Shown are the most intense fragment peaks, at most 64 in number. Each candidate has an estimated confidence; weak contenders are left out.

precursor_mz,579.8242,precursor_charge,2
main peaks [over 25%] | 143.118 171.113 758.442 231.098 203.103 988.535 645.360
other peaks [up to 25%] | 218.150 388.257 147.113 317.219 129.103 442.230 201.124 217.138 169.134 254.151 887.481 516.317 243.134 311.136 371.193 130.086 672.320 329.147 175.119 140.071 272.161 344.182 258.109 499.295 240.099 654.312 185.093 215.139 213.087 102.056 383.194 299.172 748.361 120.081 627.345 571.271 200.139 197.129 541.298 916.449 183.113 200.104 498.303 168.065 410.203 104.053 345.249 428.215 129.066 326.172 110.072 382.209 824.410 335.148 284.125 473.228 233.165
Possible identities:
#1 AVTELEQAVAK [firm, 99%]
Molecular formula: C50H87N13O18; Monoisotopic mass: 1157.6292 Da; Precursor mass error: +4.0 ppm; Share of listed intensity explained: 82%; Cleavages seen: 9 of 10; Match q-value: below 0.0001; Measured neutral mass: 1157.634 Da
Peaks accounted for: 147.11 [y1] | 218.15 [y2] | 317.22 [y3] | 388.26 [y4] | 516.32 [y5] | 645.36 [y6] | 758.44 [y7] | 887.48 [y8] | 988.54 [y9] | 171.11 [b2] | 272.16 [b3] | 129.10 [y1-18] | 130.09 [y1-17] | 200.14 [y2-18] | 201.12 [y2-17] | 627.35 [y6-18] | 254.15 [b3-18] | 383.19 [b4-18] | 824.41 [b8-18] | 143.12 [a2] | 200.10 [QA internal] | 203.10 [TE-28 internal] | 213.09 [TE-18 internal] | 215.14 [EL-28 internal] | 231.10 [TE internal] | 240.10 [EQ-18 internal] | 243.13 [EL internal] | 258.11 [EQ internal] | 299.17 [QAV internal] | 311.14 [EQA-18 internal] | 326.17 [TEL-18 internal] | 329.15 [EQA internal] | 344.18 [TEL internal] | 371.19 [LEQ internal] | 428.22 [EQAV internal] | 442.23 [LEQA internal] | 473.23 [TELE internal] | 102.06 [Imm-E]

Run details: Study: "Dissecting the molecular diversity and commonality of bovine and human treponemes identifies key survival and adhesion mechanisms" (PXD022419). Proteins were proteolysed with trypsin. The instrument used was Q Exactive.